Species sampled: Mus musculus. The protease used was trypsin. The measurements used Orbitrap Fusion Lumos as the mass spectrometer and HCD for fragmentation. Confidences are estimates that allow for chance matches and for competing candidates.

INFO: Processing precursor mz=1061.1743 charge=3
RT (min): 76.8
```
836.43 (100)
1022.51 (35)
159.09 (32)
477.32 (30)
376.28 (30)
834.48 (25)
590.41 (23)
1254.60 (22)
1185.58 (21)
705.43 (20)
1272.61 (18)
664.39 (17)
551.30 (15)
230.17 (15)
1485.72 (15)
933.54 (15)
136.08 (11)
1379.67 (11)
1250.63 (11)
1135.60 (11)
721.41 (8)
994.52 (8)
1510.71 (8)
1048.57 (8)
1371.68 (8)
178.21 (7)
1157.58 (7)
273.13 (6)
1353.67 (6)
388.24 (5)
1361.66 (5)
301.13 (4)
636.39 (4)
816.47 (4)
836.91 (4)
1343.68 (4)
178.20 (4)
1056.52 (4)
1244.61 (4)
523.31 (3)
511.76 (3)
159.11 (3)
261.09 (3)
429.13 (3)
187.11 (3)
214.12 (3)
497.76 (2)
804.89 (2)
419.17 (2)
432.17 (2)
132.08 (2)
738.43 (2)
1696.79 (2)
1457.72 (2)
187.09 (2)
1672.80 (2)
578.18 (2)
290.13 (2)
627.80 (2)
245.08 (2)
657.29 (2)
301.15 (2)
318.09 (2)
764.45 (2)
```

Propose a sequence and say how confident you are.
[TMT6plex]-GTYLGDWYSVNWMEDSDVEDLTK[TMT6plex]
P(correct): 99%

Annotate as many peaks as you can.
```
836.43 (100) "b6"
1022.51 (35) "b7"
159.09 (32) "immonium W"
477.32 (30) "y2"
376.28 (30) "y1"
834.48 (25) "y5"
590.41 (23) "y3"
1254.60 (22) "b9-H2O"
1185.58 (21) "b8"
705.43 (20) "y4"
1272.61 (18) "b9"
664.39 (17) "b4"
551.30 (15) "b3"
230.17 (15) "tag ion"
1485.72 (15) "b11"
933.54 (15) "y6"
136.08 (11) "immonium Y"
1379.67 (11) "y10"
1250.63 (11) "y9"
1135.60 (11) "y8"
721.41 (8) "b5"
994.52 (8) "a7"
1510.71 (8) "y11"
1048.57 (8) "y7"
1371.68 (8) "b10"
178.21 (7) "?"
1157.58 (7) "a8"
273.13 (6) "internal-NW-CO"
1353.67 (6) "b10-H2O"
388.24 (5) "b2"
1361.66 (5) "y10-H2O"
301.13 (4) "internal-NW"
636.39 (4) "a4"
816.47 (4) "y5-H2O"
836.91 (4) "?"
1343.68 (4) "a10"
178.20 (4) "?"
1056.52 (4) "?"
1244.61 (4) "a9"
523.31 (3) "a3"
511.76 (3) "?"
159.11 (3) "internal-SV-CO"
261.09 (3) "internal-ME"
429.13 (3) "?"
187.11 (3) "internal-SV"
214.12 (3) "internal-VN"
497.76 (2) "?"
804.89 (2) "?"
419.17 (2) "?"
432.17 (2) "internal-NWM"
132.08 (2) "?"
738.43 (2) "?"
1696.79 (2) "y12"
1457.72 (2) "a11"
187.09 (2) "?"
1672.80 (2) "?"
578.18 (2) "?"
290.13 (2) "?"
627.80 (2) "?"
245.08 (2) "internal-ED"
657.29 (2) "?"
301.15 (2) "internal-SVN"
318.09 (2) "internal-DSD"
764.45 (2) "?"
```

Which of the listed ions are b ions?
b2, b3, b4, b5, b6, b7, b8, b9, b10 and b11.

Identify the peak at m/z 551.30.
m/z 551.30 is b3: the first 3 residues (GTY), charge 1+.